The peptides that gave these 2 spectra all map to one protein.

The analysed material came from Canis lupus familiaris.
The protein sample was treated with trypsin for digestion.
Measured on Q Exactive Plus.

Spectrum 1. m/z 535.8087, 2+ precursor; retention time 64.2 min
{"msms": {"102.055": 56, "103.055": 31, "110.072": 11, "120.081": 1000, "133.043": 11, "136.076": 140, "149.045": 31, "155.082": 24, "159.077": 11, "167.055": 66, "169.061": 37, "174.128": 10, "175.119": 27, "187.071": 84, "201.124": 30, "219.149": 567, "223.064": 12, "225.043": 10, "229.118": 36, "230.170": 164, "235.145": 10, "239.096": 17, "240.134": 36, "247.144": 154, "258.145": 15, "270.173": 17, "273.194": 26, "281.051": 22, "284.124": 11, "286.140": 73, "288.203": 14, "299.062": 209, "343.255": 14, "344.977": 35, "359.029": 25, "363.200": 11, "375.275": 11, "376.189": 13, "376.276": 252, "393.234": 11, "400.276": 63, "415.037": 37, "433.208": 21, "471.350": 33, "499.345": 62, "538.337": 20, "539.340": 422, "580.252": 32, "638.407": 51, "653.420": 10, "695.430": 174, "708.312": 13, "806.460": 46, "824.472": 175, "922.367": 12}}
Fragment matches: 376.28 is y1 +K[TMT6plex], 539.34 is y2 +Y, 638.41 is y3 +V, 695.43 is y4 +G, 824.47 is y5 +E, 247.14 is b2 +FV, 376.19 is b3 +E, 433.21 is b4 +G, 806.46 is y5-H2O, 219.15 is a2, 159.08 is EG-CO internal, 169.06 is EG-H2O internal, 187.07 is EG internal, 201.12 is VE-CO internal, 229.12 is VE internal, 286.14 is VEG internal, 102.06 is immonium E, 120.08 is immonium F, 136.08 is immonium Y, 230.17 is cleaved tag
Ranked matches: {"FVEGVYK[TMT6plex]": 0.98}

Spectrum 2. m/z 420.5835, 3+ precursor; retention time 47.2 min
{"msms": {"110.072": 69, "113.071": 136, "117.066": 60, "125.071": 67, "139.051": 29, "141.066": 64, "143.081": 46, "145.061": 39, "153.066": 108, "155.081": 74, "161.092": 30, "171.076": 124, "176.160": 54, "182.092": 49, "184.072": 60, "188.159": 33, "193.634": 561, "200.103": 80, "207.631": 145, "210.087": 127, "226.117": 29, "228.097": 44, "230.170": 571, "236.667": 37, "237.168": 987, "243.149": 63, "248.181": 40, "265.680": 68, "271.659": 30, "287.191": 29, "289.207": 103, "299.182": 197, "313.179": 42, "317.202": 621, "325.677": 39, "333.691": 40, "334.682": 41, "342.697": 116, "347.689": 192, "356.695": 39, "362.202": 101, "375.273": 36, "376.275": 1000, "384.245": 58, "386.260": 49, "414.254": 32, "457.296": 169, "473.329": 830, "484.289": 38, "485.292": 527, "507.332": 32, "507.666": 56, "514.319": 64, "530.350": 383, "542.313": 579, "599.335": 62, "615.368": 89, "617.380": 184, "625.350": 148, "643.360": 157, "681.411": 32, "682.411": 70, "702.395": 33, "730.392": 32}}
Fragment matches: 376.28 is y1 +K[TMT6plex], 473.33 is y2 +P, 237.17 is y2^2, 530.35 is y3 +G, 265.68 is y3^2, 617.38 is y4 +S, 317.20 is b1 +[TMT6plex]-S, 414.25 is b2 +P, 485.29 is b3 +A, 542.31 is b4 +G, 643.36 is b5 +T, 730.39 is b6 +S, 625.35 is b5-H2O, 289.21 is a1, 386.26 is a2, 457.30 is a3, 514.32 is a4, 615.37 is a5, 702.40 is a6, 117.07 is SG-CO internal, 145.06 is SG internal, 155.08 is GP internal, 226.12 is PAG internal, 230.17 is cleaved tag
Ranked matches: {"[TMT6plex]-SPAGTSGPK[TMT6plex]": 0.99}

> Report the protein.
Transthyretin (TTR, A0A8C0YWX6).

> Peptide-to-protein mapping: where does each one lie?
SPAGTSGPK (21-29), FVEGVYK (84-90).

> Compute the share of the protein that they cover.
A total of 16 of 147 residues (11%).